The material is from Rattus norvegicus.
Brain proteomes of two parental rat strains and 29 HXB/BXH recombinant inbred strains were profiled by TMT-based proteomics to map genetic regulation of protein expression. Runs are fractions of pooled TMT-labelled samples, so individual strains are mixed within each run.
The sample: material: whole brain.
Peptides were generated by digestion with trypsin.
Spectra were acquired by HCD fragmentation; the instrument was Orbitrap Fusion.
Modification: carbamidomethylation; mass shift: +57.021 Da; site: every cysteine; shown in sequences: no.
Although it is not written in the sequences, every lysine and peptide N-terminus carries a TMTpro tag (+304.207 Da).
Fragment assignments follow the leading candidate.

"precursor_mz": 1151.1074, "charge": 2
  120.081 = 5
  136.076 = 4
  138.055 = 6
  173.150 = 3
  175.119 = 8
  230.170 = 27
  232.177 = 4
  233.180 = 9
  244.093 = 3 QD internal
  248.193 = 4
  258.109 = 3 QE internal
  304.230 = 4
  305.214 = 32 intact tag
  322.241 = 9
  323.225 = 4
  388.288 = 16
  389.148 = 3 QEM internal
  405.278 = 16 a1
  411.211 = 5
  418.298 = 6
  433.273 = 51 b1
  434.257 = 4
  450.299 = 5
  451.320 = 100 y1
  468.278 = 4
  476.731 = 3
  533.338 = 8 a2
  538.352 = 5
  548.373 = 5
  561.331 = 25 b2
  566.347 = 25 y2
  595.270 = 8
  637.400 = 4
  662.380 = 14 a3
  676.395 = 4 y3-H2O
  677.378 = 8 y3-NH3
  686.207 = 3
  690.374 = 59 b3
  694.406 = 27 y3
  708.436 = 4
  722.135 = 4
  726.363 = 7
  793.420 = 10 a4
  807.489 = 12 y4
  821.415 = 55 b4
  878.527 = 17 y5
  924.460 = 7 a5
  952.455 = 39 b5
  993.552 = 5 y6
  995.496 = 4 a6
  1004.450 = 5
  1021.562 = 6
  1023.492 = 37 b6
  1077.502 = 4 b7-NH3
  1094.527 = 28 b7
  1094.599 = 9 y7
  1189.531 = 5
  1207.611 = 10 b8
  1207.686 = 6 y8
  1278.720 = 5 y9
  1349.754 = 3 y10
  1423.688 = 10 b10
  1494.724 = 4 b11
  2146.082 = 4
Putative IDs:
  QQEMMAALTDAIQDK | almost certain, 99%
Mods: only the fixed ones; Error: +0.0 ppm; Explained intensity: 77%; Neutral mass: 2300.200 Da; Stretches of unproven order: none